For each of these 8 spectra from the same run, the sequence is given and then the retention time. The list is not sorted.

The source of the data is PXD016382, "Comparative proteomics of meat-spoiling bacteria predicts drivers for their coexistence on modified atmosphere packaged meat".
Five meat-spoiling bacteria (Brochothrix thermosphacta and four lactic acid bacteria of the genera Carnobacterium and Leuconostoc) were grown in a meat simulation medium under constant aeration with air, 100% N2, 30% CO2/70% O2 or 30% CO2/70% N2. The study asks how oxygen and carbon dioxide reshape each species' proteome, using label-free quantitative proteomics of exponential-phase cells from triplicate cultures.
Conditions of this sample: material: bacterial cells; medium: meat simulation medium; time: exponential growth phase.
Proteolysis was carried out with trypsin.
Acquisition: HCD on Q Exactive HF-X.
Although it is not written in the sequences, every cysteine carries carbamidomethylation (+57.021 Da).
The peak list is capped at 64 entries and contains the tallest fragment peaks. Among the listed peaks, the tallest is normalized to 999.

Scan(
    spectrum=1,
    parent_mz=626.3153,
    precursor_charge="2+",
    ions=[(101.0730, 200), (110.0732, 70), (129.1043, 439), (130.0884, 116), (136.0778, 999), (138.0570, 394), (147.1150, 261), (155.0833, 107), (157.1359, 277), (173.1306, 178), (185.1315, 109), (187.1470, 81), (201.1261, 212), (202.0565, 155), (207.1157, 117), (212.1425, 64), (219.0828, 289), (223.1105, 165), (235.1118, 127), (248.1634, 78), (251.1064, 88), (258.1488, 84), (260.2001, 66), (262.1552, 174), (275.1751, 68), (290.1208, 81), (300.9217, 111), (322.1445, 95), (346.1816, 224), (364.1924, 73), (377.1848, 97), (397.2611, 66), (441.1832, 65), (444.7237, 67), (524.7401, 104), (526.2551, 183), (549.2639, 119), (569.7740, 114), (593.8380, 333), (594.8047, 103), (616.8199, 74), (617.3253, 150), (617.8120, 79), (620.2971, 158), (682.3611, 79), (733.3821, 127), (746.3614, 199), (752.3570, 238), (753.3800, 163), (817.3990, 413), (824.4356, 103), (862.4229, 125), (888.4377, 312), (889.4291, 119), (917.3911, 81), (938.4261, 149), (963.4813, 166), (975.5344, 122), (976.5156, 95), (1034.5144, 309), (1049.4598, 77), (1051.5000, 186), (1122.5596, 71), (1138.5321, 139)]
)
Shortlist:
- ISYAASM[Oxidation]DHLK | 99%
Fragment assignments:
110.07  immonium H
129.10  y1-H2O
130.09  y1-NH3
136.08  immonium Y
147.12  y1
173.13  a2
201.13  b2
260.20  y2
322.14  int. SYA
346.18  b3-H2O
364.19  b3
397.26  y3
444.72  y8++
526.26  y9++
569.77  y10++
682.36  y6-CH4SO
746.36  y6
817.40  y7
824.44  y8-CH4SO
888.44  y8
1051.50  y9
1138.53  y10
RT (min): 30.3

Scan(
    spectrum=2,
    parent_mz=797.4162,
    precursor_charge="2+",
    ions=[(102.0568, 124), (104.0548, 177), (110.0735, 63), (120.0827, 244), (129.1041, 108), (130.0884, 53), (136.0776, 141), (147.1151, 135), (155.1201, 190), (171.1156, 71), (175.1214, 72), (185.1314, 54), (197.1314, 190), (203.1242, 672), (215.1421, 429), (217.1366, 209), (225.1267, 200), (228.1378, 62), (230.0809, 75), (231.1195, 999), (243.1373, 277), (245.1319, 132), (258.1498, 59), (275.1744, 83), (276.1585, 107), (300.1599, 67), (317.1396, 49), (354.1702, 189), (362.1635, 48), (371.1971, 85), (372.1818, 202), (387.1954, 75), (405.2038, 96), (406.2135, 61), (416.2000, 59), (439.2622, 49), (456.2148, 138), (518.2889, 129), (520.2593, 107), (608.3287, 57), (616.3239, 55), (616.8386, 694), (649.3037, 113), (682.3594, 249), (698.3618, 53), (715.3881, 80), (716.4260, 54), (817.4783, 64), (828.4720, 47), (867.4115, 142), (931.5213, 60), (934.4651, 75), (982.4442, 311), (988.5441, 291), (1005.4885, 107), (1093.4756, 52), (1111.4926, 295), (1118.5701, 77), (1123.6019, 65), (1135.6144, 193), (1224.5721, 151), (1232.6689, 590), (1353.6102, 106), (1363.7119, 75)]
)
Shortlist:
- VMMPFGNTVVIEEK | 99%
Fragment assignments:
102.06  immonium E
104.05  immonium M
120.08  immonium F
129.10  y1-H2O
130.09  y1-NH3
147.12  y1
203.12  a2
215.14  int. IE-CO
217.14  int. PF-CO
225.13  int. IE-H2O
231.12  b2
243.14  int. IE
245.13  int. PF
258.15  y2-H2O
276.16  y2
354.17  int. IEE-H2O
362.16  b3
372.18  int. IEE
387.20  y3-H2O
405.20  y3
416.20  int. PFGN
518.29  y4
608.33  y11-NH3++
616.84  y11++
682.36  y12++
716.43  y6
817.48  y7
931.52  y8
988.54  y9
1135.61  y10
1232.67  y11
1363.71  y12
RT (min): 55.4

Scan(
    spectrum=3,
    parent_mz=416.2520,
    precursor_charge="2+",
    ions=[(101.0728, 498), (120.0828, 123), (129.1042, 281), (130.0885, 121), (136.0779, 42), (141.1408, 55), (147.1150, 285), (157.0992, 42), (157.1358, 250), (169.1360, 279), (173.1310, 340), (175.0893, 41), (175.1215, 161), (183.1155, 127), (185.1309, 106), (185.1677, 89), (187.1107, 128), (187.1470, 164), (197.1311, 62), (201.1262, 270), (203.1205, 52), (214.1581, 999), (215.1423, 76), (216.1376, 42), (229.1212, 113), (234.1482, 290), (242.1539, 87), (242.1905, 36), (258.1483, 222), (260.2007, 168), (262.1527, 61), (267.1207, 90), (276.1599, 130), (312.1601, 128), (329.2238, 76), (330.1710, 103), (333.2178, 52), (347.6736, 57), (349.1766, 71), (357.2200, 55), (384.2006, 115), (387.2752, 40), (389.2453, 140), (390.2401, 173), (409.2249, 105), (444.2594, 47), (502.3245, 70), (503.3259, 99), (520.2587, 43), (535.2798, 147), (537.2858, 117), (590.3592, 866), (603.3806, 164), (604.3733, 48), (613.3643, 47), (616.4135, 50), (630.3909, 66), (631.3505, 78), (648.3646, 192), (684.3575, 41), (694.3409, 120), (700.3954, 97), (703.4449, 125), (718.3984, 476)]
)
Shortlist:
- IDTLIEK | 99%
Fragment assignments:
129.10  y1-H2O
130.09  y1-NH3
147.12  y1
201.13  a2
229.12  b2
258.15  y2-H2O
276.16  y2
312.16  b3-H2O
330.17  b3
389.25  y3
603.38  y5
700.40  y6-H2O
RT (min): 37.1

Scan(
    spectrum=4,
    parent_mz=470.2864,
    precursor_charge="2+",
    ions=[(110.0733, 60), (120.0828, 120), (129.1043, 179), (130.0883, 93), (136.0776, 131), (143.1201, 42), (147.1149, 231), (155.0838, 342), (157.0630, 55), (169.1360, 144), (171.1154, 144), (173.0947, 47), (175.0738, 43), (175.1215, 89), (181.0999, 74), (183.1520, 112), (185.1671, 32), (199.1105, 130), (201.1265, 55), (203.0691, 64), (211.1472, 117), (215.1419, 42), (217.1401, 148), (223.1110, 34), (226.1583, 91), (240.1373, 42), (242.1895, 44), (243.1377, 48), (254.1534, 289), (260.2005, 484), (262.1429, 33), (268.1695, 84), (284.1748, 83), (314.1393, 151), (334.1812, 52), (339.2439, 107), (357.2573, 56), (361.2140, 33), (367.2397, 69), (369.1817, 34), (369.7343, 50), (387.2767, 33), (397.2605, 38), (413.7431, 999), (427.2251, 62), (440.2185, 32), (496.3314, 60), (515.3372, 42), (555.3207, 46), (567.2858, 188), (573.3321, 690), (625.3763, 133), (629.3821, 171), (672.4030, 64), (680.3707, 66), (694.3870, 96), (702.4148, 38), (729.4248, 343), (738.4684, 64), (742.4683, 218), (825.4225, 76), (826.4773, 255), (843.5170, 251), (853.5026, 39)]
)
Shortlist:
- IPGVPTDLK | 99%
Fragment assignments:
129.10  y1-H2O
130.09  y1-NH3
147.11  y1
155.08  int. PG
183.15  a2
211.15  b2
242.19  y2-H2O
254.15  int. PGV
260.20  y2
268.17  b3
314.14  int. PTD
339.24  a4
367.24  b4
413.74  y8++
427.23  int. PTDL
555.32  y5-H2O
567.29  int. PGVPTD
573.33  y5
672.40  y6
680.37  b7
729.42  y7
826.48  y8
Apparently also in the isolation window: PTINQLVR [z=2] - y1 175.12, b2 199.11, y3 387.28, y4 515.34, y5 629.38, y6 742.47, y7 843.52
RT (min): 43.4

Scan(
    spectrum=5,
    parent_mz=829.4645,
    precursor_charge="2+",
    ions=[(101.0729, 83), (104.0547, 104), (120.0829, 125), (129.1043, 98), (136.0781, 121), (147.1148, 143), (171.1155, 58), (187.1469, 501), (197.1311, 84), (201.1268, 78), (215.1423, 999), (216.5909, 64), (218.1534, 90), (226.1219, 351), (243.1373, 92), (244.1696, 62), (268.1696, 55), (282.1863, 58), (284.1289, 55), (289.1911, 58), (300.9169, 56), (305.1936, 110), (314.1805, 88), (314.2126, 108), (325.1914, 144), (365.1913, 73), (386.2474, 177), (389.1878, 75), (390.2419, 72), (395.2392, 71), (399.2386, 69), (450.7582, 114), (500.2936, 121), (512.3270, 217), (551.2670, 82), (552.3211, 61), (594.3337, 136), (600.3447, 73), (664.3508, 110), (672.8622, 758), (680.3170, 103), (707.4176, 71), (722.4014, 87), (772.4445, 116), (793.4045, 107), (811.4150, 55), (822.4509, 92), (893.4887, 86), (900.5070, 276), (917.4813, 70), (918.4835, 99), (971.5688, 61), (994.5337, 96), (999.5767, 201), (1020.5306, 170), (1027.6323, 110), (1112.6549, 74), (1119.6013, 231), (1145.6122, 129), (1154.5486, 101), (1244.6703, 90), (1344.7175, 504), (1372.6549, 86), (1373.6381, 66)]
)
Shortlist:
- TIVPQVNLIEWSMK | 99%
Fragment assignments:
101.07  immonium Q
104.05  immonium M
129.10  y1-H2O
147.11  y1
187.15  a2
197.13  b2-H2O
215.14  b2
226.12  int. PQ
243.14  int. IE
314.21  b3
325.19  int. VPQ
365.19  y3
551.27  y4
552.32  int. PQVNL
664.35  y11-NH3++
672.86  y11++
680.32  y5
722.40  y12++
793.40  y6
1020.53  y8
1119.60  y9
1344.72  y11
RT (min): 61.4

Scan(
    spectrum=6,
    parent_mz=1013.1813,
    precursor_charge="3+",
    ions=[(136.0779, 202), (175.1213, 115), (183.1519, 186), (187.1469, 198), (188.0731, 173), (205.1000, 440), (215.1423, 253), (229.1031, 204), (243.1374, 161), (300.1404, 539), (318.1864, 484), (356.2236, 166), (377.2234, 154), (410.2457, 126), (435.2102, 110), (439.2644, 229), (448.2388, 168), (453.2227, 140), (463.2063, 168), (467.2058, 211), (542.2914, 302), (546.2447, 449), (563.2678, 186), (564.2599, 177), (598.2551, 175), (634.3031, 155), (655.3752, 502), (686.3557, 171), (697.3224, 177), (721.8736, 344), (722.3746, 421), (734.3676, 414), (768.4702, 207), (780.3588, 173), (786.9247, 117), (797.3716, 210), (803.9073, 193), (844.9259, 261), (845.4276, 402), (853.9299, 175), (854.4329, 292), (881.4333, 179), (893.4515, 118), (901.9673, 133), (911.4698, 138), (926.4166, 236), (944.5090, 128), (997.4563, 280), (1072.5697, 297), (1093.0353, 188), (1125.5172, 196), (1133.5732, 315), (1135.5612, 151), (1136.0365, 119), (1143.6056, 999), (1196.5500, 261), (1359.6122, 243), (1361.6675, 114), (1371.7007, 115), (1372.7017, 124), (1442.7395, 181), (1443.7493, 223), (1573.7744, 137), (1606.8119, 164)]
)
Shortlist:
- LELIDAIPEDQQVTLYAQAEYADLCR | 99%
Fragment assignments:
136.08  immonium Y
175.12  y1
215.14  a2
243.14  b2
356.22  b3
448.24  y3
546.24  y4-NH3
563.27  y4
598.26  int. PEDQQ
634.30  y5
655.38  b6
697.32  int. PEDQQV
768.47  b7
797.37  y6
926.42  y7
997.46  y8
1125.52  y9
1196.55  y10
1359.61  y11
RT (min): 62.4

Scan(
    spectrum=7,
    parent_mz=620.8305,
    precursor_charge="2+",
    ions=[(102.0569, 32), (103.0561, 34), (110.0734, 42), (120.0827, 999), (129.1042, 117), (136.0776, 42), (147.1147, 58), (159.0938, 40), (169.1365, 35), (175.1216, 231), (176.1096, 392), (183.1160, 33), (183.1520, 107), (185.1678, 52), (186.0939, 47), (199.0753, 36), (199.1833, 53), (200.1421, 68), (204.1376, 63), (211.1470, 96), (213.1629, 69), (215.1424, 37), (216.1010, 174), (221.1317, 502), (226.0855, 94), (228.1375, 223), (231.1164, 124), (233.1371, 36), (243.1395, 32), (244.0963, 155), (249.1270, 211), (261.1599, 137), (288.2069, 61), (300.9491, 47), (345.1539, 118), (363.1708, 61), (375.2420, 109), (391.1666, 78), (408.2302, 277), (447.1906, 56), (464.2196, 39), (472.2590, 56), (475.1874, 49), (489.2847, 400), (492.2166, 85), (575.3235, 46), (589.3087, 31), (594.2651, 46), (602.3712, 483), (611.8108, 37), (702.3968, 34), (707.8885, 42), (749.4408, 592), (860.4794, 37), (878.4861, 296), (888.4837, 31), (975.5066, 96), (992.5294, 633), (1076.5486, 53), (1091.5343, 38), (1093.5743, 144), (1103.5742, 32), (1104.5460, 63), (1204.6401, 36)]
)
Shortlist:
- FTNEFINSIR | 99%
Fragment assignments:
102.06  immonium E
120.08  immonium F
175.12  y1
200.14  int. IN-CO
216.10  int. TN
221.13  a2
226.09  int. NE-H2O
228.14  int. IN
231.12  b2-H2O
244.10  int. NE
249.13  b2
288.21  y2
363.17  b3
375.24  y3
391.17  int. NEF
464.22  a4
472.26  y4-NH3
475.19  b4-NH3
489.28  y4
492.22  b4
602.37  y5
749.44  y6
860.48  y7-H2O
878.49  y7
975.51  y8-NH3
992.53  y8
1076.55  y9-NH3
1093.57  y9
RT (min): 50.3

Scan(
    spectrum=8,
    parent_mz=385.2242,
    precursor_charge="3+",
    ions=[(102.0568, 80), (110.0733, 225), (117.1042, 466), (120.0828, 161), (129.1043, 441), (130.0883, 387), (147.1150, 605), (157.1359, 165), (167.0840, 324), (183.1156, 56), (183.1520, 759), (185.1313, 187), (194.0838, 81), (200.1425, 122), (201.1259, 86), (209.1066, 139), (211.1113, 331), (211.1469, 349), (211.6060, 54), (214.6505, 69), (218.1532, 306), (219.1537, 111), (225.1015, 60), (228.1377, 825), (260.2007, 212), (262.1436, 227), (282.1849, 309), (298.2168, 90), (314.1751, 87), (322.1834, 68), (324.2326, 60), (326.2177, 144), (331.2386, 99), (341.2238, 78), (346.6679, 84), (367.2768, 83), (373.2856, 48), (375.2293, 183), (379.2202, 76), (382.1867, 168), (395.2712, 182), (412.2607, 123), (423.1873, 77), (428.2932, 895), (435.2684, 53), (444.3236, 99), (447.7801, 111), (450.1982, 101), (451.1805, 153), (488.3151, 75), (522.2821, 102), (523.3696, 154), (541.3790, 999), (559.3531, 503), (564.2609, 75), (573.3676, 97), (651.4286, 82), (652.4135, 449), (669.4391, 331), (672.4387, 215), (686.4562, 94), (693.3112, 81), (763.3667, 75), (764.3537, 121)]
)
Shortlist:
- QMAHIEAIIK | 99%
Fragment assignments:
102.06  immonium E
110.07  immonium H
129.10  y1-H2O
130.09  y1-NH3
147.12  y1
260.20  y2
298.22  int. AII
314.18  int. IEA
346.67  b6-H2O++
373.29  y3
379.22  p-H2O+++
382.19  b7-H2O++
412.26  y7++
444.32  y4
447.78  y8++
450.20  b4-H2O
451.18  b4-NH3
573.37  y5
686.46  y6
693.31  b6-NH3
763.37  b7-H2O
764.35  b7-NH3
RT (min): 41.6